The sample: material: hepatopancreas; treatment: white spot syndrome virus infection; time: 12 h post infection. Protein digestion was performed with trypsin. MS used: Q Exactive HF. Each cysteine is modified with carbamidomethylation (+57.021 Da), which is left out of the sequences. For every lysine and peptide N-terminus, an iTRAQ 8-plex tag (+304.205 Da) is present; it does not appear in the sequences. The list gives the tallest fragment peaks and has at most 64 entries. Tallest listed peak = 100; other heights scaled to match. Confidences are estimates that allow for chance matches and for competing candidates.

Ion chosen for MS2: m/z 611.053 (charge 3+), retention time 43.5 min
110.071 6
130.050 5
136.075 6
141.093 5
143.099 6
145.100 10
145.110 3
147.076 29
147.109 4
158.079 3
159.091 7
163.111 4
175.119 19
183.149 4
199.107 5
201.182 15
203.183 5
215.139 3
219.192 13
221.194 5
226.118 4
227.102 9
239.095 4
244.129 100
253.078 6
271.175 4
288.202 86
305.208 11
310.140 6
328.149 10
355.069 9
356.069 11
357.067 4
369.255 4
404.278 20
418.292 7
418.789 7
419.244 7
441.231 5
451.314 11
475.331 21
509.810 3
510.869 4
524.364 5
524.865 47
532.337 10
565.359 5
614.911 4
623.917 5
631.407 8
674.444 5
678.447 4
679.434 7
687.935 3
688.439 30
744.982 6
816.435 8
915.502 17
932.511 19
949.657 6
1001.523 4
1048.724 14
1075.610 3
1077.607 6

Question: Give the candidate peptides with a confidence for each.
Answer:
1. KVLVPTEIVPQ 0.99

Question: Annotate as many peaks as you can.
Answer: 244.13 y2, 524.87 b4 2+, 688.44 b7 2+, 147.08 y1, 475.33 b3 2+, 1048.72 b4, 305.21 whole tag, 328.15 internal-PTE, 227.10 y2-NH3, 418.79 b2 2+, 679.43 b7-H2O 2+, 1077.61 y10-NH3, 310.14 internal-PTE-H2O, 949.66 b3, 744.98 b8 2+, 441.23 internal-PTEI, 623.92 b6 2+, 199.11 internal-PT, 130.05 y1-NH3, 226.12 y2-H2O, 614.91 b6-H2O 2+, 369.26 b1 2+

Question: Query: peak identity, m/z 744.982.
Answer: m/z 744.982 is identified as b8 2+, representing the first 8 residues (KVLVPTEI), charge 2+.

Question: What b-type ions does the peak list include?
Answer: b1, b2, b3, b4, b6, b7 and b8.

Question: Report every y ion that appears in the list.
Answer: y1 and y2.